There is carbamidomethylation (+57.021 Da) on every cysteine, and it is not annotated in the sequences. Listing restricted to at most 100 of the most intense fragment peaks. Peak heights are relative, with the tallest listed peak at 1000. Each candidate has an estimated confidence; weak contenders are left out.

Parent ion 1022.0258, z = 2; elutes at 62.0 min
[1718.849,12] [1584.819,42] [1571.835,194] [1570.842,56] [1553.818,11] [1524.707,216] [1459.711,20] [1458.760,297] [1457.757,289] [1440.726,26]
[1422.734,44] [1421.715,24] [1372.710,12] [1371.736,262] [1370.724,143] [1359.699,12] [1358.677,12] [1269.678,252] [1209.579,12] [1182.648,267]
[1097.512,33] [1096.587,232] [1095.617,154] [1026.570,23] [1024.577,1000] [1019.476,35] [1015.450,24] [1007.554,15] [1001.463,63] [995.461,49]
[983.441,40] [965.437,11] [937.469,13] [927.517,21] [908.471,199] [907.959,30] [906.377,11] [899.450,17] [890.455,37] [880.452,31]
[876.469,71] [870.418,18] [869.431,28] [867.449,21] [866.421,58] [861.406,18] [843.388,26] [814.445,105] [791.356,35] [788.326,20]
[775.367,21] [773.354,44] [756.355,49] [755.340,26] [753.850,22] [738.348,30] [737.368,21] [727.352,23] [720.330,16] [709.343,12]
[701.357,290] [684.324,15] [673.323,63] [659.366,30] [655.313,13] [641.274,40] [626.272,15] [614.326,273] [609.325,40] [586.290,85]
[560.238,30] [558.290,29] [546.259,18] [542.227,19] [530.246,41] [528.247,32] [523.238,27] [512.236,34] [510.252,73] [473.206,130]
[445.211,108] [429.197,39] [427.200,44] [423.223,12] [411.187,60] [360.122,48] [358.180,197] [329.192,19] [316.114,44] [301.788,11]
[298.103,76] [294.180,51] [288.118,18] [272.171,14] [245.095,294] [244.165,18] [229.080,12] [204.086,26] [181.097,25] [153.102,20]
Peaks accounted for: 272.171 y2, 329.192 y3, 614.326 y6, 701.357 y7, 814.445 y8, 927.517 y9, 1024.577 y10, 1095.617 y11, 1182.648 y12, 1269.678 y13, 1370.724 y14, 1457.757 y15, 1570.842 y16, 473.206 b4, 586.290 b5, 673.323 b6, 861.406 b8, 1019.476 b10, 684.324 y7-17, 1007.554 y10-17, 1440.726 y15-17, 1553.818 y16-17, 899.450 y18-17(2+), 609.325 b6-64, 655.313 b6-18, 756.355 b7-18, 843.388 b8-18, 1001.463 b10-18, 445.211 a4, 245.095 int PM[+15.9949], 358.180 int PM[+15.9949]L, 360.122 int DPM[+15.9949], 546.259 int PM[+15.9949]LST, 1458.760 y15 iso1
ID: IDPM[+15.9949]LSTSSAPILSPSTGPR
Probability correct: 0.99
Mods: oxidation on M4 | Chemical formula: C87H147N23O31S | Theoretical neutral mass: 2042.0354 Da | Mass error: +0.8 ppm | Explained intensity: 61% | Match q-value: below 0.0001 | Protein: Amine oxidase (SMACR_08598, A0A8S8ZVK4) | Organism: Sordaria macrospora | Neutral mass: 2042.037 Da | Order not shown by the fragments: I1-M4, P15-T17, P19-R20

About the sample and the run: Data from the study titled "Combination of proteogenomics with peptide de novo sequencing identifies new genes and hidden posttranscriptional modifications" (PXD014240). Sample organism: Sordaria macrospora. Sample details: strain: R19027 (wild type); genotype: wild type; genome: PRJNA391581; material: mycelium; time: 7 days; medium: BMM liquid medium; method: trypsin digestion, pH 8. Digested with trypsin.